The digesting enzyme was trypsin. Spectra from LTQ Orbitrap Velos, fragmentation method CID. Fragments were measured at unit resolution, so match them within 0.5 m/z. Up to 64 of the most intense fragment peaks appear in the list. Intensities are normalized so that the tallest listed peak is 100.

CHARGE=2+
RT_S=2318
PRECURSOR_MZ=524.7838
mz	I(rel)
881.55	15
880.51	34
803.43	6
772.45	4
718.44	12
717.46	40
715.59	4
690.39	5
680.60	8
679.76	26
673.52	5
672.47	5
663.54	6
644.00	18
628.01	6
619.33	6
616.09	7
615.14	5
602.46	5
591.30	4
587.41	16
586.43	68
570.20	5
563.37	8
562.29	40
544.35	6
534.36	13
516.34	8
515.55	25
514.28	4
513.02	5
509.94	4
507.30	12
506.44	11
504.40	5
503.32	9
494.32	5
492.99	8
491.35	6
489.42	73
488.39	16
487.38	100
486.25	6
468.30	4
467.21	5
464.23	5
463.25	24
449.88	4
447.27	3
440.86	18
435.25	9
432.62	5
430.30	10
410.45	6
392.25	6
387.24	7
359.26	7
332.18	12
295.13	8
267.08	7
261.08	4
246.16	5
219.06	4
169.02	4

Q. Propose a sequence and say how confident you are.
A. APYMVGALAR
How sure: firm, 99%

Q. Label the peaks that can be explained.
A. 246.16 [y_2]; 332.18 [b_3]; 359.26 [y_3]; 430.30 [y_4]; 435.25 [a_4]; 440.86 [y_8 2+]; 463.25 [b_4]; 464.23 [b_4 iso1]; 487.38 [y_5]; 488.39 [y_5 iso1]; 489.42 [y_9 2+]; 534.36 [a_5]; 544.35 [b_5-H2O]; 562.29 [b_5]; 563.37 [b_5 iso1]; 586.43 [y_6]; 587.41 [y_6 iso1]; 591.30 [a_6]; 619.33 [b_6]; 690.39 [b_7]; 717.46 [y_7]; 718.44 [y_7 iso1]; 803.43 [b_8]; 880.51 [y_8]; 881.55 [y_8 iso1]